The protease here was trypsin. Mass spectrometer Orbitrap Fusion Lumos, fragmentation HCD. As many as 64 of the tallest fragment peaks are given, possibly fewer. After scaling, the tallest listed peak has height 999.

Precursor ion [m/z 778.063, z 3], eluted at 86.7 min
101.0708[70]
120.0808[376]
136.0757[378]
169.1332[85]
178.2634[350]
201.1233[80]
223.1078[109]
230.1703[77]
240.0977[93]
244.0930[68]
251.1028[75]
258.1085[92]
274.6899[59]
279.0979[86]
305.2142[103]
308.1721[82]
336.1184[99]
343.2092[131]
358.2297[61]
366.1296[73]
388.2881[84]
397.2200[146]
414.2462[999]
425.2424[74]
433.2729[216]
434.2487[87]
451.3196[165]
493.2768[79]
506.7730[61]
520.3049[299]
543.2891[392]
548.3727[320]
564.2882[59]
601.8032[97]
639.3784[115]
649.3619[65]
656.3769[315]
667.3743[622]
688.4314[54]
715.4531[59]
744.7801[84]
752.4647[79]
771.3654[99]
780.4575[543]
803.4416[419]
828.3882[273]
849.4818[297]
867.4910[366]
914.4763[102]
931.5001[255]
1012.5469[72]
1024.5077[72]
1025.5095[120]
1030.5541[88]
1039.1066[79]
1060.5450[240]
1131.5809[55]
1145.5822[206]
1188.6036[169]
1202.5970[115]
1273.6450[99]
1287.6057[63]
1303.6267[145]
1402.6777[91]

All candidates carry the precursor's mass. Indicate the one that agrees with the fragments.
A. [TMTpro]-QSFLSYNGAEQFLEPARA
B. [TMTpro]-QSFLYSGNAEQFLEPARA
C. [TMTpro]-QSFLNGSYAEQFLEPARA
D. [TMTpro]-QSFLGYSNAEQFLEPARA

Answer: A ([TMTpro]-QSFLSYNGAEQFLEPARA).

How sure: strong
Fragment matches: {"immonium Q": 101.0708, "immonium F": 120.0808, "immonium Y": 136.0757, "internal LS": 201.1233, "internal SY-CO": 223.1078, "internal EQ-H2O": 240.0977, "internal SY": 251.1028, "internal EQ": 258.1085, "cleaved tag": 305.2142, "y4-NH3": 397.2200, "y4": 414.2462, "b1": 433.2729, "b2": 520.3049, "y5": 543.2891, "a3": 639.3784, "b3-H2O": 649.3619, "y6": 656.3769, "b3": 667.3743, "a4": 752.4647, "b4": 780.4575, "y7": 803.4416, "b5-H2O": 849.4818, "b5": 867.4910, "y8-NH3": 914.4763, "y8": 931.5001, "b6-H2O": 1012.5469, "b6": 1030.5541, "y9": 1060.5450, "y10": 1131.5809, "y11": 1188.6036}